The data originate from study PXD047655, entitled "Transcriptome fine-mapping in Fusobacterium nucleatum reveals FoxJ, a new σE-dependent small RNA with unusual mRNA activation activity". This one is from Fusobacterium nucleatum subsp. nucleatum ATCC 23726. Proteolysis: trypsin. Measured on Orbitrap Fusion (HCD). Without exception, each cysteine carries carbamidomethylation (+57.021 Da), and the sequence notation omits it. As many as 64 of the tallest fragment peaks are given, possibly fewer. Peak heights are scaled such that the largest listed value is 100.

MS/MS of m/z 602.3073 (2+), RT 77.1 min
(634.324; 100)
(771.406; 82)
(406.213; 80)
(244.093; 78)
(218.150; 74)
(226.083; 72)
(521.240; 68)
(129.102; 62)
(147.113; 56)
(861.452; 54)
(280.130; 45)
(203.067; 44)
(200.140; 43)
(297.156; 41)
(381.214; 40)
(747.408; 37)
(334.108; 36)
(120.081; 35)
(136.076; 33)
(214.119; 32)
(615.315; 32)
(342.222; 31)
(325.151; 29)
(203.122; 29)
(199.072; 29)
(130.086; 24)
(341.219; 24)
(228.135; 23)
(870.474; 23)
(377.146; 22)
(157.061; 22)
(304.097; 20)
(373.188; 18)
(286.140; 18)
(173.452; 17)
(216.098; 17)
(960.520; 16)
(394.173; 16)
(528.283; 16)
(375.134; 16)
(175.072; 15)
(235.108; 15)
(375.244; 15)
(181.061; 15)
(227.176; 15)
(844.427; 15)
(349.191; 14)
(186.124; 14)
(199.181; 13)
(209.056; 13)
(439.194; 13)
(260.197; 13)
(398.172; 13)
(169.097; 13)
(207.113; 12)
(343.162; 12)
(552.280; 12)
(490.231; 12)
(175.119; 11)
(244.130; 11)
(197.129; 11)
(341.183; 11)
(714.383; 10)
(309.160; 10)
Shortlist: {"ENVNILN(+0.98)GMAK": "secure, 99%"}
Mods: deamidation on N7 | Matched intensity: 57% | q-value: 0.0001 | From protein: Glucosamine-6-phosphate deaminase (nagB, Q8REG1) | Protein positions: 101-111 | Species: Fusobacterium nucleatum | Neutral mass: 1202.600 Da | Stretches of unproven order: E1-N2
Identified fragments:
129.102,y1-H2O
130.086,y1-NH3
147.113,y1
186.124,int NV-CO
199.181,int IL-CO
200.140,y2-H2O
214.119,int NV
216.098,a2
218.150,y2
226.083,b2-H2O
227.176,int IL
228.135,int NI
244.093,b2
286.140,int LN(+0.98)G
304.097,int N(+0.98)GM
325.151,b3-H2O
341.219,int NIL
343.162,b3
349.191,y3
375.134,int N(+0.98)GMA
406.213,y4
439.194,b4-H2O
521.240,y5
552.280,b5-H2O
634.324,y6
747.408,y7
844.427,y8-NH3
861.452,y8
960.520,y9